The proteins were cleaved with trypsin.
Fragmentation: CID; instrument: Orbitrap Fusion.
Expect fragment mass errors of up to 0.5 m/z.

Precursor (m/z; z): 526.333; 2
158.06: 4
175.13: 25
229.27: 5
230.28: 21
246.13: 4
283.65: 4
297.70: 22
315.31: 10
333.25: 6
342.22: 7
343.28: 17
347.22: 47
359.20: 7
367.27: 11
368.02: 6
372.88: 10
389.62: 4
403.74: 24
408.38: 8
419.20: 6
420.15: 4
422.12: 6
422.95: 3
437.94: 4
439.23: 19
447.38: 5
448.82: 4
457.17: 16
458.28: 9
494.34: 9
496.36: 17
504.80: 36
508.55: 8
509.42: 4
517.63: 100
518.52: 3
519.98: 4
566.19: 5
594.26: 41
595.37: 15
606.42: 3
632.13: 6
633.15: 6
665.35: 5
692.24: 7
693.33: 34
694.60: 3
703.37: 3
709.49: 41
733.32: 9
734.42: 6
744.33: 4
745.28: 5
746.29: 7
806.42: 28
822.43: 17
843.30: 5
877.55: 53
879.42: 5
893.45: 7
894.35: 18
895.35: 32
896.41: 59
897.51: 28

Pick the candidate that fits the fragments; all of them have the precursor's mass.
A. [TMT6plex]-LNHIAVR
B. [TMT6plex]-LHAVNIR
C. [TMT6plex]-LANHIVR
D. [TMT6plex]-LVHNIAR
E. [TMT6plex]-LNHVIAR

Answer: E ([TMT6plex]-LNHVIAR). Per candidate, the matched b and y ions number 12 for A, 5 for B, 8 for C, 11 for D and 16 for E.

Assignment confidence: very strong
Peak identities: 517.63 is prec-H2O++; 877.55 is b6; 347.22 is b4++; 594.26 is b3; 709.49 is y6; 693.33 is b4; 806.42 is b5; 175.13 is y1; 403.74 is b5++; 439.23 is b2-H2O; 343.28 is b1; 457.17 is b2; 315.31 is a1; 342.22 is y3-NH3; 359.20 is y3; 246.13 is y2; 158.06 is y1-NH3